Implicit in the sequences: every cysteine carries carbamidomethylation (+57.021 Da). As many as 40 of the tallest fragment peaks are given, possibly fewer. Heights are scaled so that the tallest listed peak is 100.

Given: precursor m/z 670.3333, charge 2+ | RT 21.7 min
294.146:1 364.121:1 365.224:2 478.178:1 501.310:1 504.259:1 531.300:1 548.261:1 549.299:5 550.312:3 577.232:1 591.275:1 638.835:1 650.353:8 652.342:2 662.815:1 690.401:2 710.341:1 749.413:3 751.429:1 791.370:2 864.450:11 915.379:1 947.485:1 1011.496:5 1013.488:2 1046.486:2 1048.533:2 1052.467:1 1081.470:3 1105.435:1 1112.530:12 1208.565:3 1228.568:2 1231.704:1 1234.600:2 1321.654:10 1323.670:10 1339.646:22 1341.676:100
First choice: LNTM[Oxidation]DVTPASFK (very strong)
Chemical formula: C58H94N14O20S | Share of listed intensity explained: 24% | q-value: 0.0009 | Precursor neutral mass: 1338.652 Da | Order not shown by the fragments: L1-N2, P8-S10, F11-K12
Marked peaks: 364.121 -> internal TM[Oxidation]D, 531.300 -> y5-18, 548.261 -> y10-17^2+, 549.299 -> y5, 650.353 -> y6, 749.413 -> y7, 791.370 -> b7, 864.450 -> y8, 947.485 -> y9-64, 1011.496 -> y9, 1046.486 -> b10, 1048.533 -> y10-64, 1112.530 -> y10, 1208.565 -> y11-18

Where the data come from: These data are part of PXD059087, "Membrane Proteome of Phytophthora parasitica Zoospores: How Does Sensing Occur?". Sample from Phytophthora nicotianae. Sample conditions: material: zoospore cell body membrane fraction; time: zoospore stage; medium: V8 liquid medium, then 2% water agar for 7 days, zoospores released in water; extract: membrane-enriched (Mem-PER), SDS-PAGE gel band in-gel tryptic digest. Peptides were generated by digestion with trypsin. MS instrument: timsTOF Pro.